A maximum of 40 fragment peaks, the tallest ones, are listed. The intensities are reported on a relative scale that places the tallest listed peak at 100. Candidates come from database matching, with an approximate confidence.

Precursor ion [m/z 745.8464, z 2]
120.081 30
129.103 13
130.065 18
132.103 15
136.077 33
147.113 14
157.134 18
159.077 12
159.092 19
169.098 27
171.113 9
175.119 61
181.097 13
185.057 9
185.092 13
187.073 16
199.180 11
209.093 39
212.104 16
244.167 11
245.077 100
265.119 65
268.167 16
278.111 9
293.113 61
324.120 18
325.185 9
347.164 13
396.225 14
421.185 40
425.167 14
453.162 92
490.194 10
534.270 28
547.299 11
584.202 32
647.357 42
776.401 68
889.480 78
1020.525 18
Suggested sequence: EPDEMLELIMDR
ID confidence: 99%
Close rivals: none found
Formula: C62H103N15O23S2
Error: -0.7 ppm
Share of listed intensity explained: 54%
From protein: Protein translocase subunit SecA (secA, P28366)
Taxon: Bacillus subtilis
Measured neutral mass: 1489.678 Da
Order taken from the database: E1-E4, M10-D11
Marked peaks:
internal-DE 245.077
b4-H2O+ 453.162
y7+ 889.480
y6+ 776.401
y1+ 175.119
y5+ 647.357
y3+ 421.185
b2-H2O+ 209.093
b5-H2O+ 584.202
y4+ 534.270
b3-H2O+ 324.120
y8+ 1020.525

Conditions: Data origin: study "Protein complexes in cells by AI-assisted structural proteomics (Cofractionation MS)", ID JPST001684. The sample material stems from Bacillus subtilis subsp. subtilis str. 168. Experimental condition: strain: 168. Cleaved with trypsin. Mass spectrometer used: Q Exactive.